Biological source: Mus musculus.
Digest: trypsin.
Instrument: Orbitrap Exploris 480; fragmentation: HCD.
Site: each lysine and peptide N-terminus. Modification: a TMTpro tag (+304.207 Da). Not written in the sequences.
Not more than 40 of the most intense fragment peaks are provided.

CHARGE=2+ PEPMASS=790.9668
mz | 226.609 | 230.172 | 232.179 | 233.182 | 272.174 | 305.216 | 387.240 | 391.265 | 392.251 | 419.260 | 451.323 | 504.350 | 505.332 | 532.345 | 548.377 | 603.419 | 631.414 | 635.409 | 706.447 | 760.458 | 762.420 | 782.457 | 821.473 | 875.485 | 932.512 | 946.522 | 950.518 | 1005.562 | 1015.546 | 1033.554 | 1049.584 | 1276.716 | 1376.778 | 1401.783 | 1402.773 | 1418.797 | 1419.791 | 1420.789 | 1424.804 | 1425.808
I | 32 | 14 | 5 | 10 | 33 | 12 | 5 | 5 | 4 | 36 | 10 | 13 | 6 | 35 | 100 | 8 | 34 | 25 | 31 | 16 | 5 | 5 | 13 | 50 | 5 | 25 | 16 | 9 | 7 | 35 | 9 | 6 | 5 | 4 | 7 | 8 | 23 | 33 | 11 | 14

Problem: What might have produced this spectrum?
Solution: {"NLVEDASPK": "near certain, 99%"}

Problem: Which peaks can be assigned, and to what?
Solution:
y1	451.323
y2	548.377
y3	635.409
y4	706.447
y5	821.473
y6	950.518
y7	1049.584
b1	419.260
b2	532.345
b3	631.414
b4	760.458
b5	875.485
b6	946.522
b7	1033.554
y6-H2O	932.512
b7-H2O	1015.546
a1	391.265
a2	504.350
a3	603.419
a7	1005.562
precursor-NH3++	782.457
cleaved tag	305.216